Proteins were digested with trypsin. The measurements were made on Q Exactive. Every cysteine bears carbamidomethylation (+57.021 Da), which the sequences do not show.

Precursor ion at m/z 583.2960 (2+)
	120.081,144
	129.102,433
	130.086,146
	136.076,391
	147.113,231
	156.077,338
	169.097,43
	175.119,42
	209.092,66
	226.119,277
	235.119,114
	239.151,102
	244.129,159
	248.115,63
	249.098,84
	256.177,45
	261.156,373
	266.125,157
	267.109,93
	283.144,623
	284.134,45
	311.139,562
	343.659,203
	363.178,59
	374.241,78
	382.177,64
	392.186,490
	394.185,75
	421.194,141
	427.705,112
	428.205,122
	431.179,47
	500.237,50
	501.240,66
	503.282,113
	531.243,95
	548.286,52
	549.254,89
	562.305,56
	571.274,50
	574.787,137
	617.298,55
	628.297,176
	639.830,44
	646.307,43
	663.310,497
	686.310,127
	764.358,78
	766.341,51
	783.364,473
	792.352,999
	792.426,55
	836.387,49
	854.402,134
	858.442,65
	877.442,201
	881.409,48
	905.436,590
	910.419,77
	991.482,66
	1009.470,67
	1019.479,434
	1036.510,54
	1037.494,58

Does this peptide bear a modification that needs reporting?
No.

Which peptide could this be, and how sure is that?
1) VRYEDEINK (99%)

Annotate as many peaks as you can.
y1-H2O = 129.102; y1-NH3 = 130.086; Y immonium = 136.076; y1 = 147.113; b2-NH3 = 239.151; y2-NH3 = 244.129; b2 = 256.177; y2 = 261.156; y3 = 374.241; b8-H2O^2 = 501.240; y4 = 503.282; b4 = 548.286; parent-NH3^2 = 574.787; b5 = 663.310; a6 = 764.358; b6 = 792.352; a7 = 877.442; b7 = 905.436; y7 = 910.419; a8 = 991.482; b8 = 1019.479

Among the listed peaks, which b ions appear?
b2, b4, b5, b6, b7 and b8.

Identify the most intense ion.
mz=792.352; ion=b6; description=the first 6 residues (VRYEDE), charge 1+